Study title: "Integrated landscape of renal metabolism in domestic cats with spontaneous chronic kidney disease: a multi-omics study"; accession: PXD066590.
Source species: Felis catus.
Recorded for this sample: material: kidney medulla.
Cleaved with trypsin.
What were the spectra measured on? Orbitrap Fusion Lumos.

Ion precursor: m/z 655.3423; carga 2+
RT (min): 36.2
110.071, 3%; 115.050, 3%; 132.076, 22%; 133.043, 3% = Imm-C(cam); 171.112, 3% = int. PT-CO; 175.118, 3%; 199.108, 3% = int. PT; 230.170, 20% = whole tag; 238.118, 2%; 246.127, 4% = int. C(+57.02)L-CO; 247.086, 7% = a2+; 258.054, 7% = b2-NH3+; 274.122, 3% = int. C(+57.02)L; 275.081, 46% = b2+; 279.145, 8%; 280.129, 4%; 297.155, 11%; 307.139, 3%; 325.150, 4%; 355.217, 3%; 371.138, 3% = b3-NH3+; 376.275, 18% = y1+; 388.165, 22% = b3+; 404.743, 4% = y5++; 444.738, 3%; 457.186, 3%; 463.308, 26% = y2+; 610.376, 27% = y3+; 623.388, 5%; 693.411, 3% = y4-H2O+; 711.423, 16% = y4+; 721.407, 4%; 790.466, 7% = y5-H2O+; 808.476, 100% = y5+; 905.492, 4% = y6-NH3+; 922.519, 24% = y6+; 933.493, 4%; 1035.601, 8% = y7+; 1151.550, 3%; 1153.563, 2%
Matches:
1) NC(+57.02)LNPTFSK(+229.16), 0.99
Mods: carbamidomethylation on C2 and a TMT 6/10/11-plex tag on K9
Monoisotopic mass: 1308.6699 Da
Protein match: C2 domain-containing protein (CPNE3, A0ABI7XRD3)
Residues: 53-61
Taxon: Felis catus
Order not shown by the fragments: N1-C2